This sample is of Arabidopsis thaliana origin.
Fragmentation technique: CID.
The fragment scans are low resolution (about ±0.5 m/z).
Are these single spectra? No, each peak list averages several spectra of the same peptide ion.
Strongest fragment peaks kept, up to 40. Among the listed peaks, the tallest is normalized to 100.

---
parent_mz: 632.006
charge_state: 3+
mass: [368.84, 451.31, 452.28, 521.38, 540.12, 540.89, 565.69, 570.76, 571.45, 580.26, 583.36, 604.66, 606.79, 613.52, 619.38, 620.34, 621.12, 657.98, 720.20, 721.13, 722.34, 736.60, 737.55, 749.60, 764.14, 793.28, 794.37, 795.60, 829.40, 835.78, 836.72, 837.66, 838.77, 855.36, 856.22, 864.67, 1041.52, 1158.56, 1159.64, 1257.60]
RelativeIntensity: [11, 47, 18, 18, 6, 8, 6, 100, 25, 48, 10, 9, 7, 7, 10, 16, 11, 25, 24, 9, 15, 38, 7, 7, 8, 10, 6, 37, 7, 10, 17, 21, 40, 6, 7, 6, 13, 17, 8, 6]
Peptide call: [iTRAQ8plex]-FMGGSMGSVVGEK[iTRAQ8plex] [99%]
Molecular formula: C68[13C]14H136N20[15N]2O24S2
Calculated monoisotopic mass: 1892.9950 Da
Explained intensity: 54%
Backbone bonds with an ion: 5 of 12
From protein: Acetyl-coenzyme A carboxylase carboxyl transferase subunit beta, chloroplastic (accD, P56765)
Residues: 331-343
Protein's organism: Arabidopsis thaliana
Residues the ladder does not order: F1-M2, G3-V9
Annotated peaks: {"368.84": "y4++", "451.31": "y1", "521.38": "b8-H2O++", "570.76": "b9-H2O++", "580.26": "y2 or b9++", "583.36": "b2", "620.34": "y3-NH3 or b10-H2O++", "657.98": "b11++", "722.34": "b12++ or y12++", "736.60": "y4", "737.55": "y4 isotope", "1041.52": "b8-H2O", "1158.56": "b9", "1159.64": "b9 isotope", "1257.60": "b10"}